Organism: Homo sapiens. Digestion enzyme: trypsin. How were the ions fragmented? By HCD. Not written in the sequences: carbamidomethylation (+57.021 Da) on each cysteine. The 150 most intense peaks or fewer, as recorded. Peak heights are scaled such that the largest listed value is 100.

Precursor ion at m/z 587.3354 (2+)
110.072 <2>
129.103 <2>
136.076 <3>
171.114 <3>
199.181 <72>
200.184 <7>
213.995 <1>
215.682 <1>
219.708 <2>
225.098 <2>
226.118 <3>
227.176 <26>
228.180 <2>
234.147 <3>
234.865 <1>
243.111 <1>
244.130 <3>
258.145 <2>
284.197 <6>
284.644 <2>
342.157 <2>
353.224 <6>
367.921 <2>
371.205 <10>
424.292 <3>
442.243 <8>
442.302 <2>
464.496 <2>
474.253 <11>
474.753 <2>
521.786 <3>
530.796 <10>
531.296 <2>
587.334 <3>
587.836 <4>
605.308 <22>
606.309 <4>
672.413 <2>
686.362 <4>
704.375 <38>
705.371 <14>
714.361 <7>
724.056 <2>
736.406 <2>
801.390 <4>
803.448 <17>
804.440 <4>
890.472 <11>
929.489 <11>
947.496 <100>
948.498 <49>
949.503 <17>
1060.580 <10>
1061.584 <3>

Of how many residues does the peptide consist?
Residues: 11.

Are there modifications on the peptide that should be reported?
The answer is no.

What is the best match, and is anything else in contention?
- LLGSVVYAHSK, probability 99%

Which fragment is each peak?
H immonium at 110.072, y1-H2O at 129.103, Y immonium at 136.076, LG internal at 171.114, a2 at 199.181, a2 13C at 200.184, HS internal at 225.098, GSV-H2O internal at 226.118, b2 at 227.176, b2 13C at 228.180, y2 at 234.147, GSV internal at 244.130, LGS internal at 258.145, b3 at 284.197, b4-H2O at 353.224, y3 at 371.205, y4 at 442.243, y9++ at 474.253, y9++ 13C at 474.753, y10-H2O++ at 521.786, y10++ at 530.796, y10++ 13C at 531.296, p++ at 587.334, p++ 13C at 587.836, y5 at 605.308, y5 13C at 606.309, y6-H2O at 686.362, y6 at 704.375, y7 at 803.448, y8 at 890.472, y9-H2O at 929.489, y9 at 947.496, y9 13C at 948.498, y9 13C2 at 949.503, y10 at 1060.580, y10 13C at 1061.584